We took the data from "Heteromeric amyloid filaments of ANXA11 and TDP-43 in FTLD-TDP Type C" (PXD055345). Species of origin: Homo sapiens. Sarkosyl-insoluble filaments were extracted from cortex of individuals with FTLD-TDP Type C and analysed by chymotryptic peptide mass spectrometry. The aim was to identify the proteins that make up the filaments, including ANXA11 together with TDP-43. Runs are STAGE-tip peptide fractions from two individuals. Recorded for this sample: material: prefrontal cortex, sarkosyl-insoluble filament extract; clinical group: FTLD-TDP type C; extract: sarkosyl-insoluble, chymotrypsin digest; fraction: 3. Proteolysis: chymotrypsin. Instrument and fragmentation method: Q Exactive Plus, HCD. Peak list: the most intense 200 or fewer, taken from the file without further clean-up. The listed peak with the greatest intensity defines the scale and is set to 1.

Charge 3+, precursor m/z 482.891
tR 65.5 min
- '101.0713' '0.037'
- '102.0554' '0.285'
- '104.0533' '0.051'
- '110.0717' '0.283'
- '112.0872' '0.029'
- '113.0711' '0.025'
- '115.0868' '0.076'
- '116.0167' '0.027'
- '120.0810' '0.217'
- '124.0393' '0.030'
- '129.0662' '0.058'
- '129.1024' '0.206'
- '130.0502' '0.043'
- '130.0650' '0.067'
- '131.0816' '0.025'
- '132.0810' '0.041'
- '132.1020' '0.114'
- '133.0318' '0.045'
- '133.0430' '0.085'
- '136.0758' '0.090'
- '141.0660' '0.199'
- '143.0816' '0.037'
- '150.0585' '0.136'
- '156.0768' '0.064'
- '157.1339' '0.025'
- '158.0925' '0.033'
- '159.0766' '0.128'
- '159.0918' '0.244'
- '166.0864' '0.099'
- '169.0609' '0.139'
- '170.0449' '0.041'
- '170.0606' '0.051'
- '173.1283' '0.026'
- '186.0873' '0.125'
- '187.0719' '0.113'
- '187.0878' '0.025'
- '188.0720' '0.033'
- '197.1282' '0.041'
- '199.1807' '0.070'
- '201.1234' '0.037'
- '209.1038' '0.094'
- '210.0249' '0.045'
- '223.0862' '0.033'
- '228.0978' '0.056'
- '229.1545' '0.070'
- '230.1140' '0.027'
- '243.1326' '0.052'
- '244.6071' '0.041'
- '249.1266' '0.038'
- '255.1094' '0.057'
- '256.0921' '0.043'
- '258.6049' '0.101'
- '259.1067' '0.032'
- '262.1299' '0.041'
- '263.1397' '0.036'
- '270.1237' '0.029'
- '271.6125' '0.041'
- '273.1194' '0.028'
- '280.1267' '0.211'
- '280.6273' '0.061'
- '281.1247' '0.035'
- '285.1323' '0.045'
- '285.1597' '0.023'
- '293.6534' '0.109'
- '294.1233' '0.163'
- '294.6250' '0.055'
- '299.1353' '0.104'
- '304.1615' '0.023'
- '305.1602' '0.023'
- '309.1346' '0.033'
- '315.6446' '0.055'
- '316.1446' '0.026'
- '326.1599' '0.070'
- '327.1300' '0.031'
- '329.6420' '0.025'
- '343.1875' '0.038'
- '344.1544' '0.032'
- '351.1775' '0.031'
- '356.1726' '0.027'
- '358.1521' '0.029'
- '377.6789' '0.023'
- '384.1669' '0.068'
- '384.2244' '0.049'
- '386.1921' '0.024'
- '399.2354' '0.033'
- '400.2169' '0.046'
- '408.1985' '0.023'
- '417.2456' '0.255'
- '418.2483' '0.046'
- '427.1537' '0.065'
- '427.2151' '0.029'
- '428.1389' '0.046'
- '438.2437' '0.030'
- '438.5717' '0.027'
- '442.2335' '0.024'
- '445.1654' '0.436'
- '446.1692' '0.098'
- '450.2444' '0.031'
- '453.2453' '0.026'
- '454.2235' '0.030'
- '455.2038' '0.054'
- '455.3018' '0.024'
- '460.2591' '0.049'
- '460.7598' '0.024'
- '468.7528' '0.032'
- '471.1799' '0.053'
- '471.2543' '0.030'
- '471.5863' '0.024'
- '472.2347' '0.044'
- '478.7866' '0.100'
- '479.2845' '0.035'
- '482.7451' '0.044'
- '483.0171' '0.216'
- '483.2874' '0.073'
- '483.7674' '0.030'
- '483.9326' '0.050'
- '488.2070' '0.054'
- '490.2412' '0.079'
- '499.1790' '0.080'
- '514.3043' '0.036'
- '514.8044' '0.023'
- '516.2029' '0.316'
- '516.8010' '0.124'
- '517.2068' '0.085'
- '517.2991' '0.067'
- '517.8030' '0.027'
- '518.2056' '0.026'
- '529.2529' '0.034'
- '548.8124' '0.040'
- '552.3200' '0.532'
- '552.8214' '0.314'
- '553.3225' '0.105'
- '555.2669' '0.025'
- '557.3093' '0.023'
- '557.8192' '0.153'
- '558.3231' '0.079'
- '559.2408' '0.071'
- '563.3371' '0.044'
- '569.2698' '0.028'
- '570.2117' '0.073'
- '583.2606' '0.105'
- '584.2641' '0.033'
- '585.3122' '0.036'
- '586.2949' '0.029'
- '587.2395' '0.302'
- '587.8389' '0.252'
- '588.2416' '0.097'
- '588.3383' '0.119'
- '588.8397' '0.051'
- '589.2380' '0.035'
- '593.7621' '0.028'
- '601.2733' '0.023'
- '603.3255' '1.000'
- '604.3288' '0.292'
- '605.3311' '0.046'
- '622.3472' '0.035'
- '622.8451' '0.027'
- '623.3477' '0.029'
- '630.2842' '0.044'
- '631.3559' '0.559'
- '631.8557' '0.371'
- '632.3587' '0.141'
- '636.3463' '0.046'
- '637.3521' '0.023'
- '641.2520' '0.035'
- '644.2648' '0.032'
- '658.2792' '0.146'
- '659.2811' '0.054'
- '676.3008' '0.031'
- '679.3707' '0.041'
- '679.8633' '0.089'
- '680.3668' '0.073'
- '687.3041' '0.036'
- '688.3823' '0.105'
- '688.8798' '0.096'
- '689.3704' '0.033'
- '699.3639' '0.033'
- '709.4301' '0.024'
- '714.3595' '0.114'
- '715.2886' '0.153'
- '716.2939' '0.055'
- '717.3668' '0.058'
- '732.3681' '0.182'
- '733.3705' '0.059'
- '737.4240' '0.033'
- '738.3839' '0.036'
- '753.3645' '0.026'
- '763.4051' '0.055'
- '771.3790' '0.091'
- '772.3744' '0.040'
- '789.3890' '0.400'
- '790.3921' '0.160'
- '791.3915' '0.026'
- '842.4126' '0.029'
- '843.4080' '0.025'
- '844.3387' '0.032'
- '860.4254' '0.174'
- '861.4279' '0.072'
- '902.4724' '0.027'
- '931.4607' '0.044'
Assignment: C[Carbamidomethyl]FHAAAGEWREL - 99%
PTMs: carbamidomethylation on C1
Chemical formula: C64H91N19O18S
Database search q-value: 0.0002
Protein match: Kelch repeat and BTB domain-containing protein 11 (KBTBD11, O94819)
Taxon: Homo sapiens
Precursor neutral mass: 1445.651 Da
Matched peaks:
603.3255	y4
445.1654	b3
789.3890	y6
516.2029	b4
587.2395	b5
604.3288	y4 isotope
102.0554	imm(E)
110.0717	imm(H)
417.2456	y3
159.0918	imm(W)
120.0810	imm(F)
732.3681	y5
860.4254	y7
294.1233	b5^2+
790.3921	y6 isotope
658.2792	b6
169.0609	int. GE-H2O
159.0766	int. GE-CO
132.1020	y1
714.3595	y5-H2O
187.0719	int. GE
293.6534	y4-NH3^2+
258.6049	b4^2+
446.1692	b3 isotope
588.2416	b5 isotope
209.1038	int. HA
771.3790	y6-H2O
133.0430	a1
517.2068	b4 isotope
115.0868	int. AA-CO
861.4279	y7 isotope
559.2408	a5
427.1537	b3-H2O
733.3705	y5 isotope
129.0662	int. AG
294.6250	b5^2+ isotope
488.2070	a4
659.2811	b6 isotope
243.1326	y2-H2O
400.2169	y3-NH3
418.2483	y3 isotope
605.3311	y4 2nd isotope
285.1323	int. FH
630.2842	a6
931.4607	y8
343.1875	int. WR
101.0713	int. AG-CO
143.0816	int. AA
585.3122	y4-H2O
529.2529	int. GEWR
223.0862	b3^2+
399.2354	y3-H2O
844.3387	b8
259.1067	b4^2+ isotope
351.1775	int. HAAA
842.4126	y7-H2O
358.1521	b7^2+
586.2949	y4-NH3
112.0872	imm(R-NH3)
593.7621	b10^2+
356.1726	int. FHA
791.3915	y6 2nd isotope
518.2056	b4 2nd isotope
329.6420	b6^2+
386.1921	y6-H2O^2+
601.2733	int. EWRE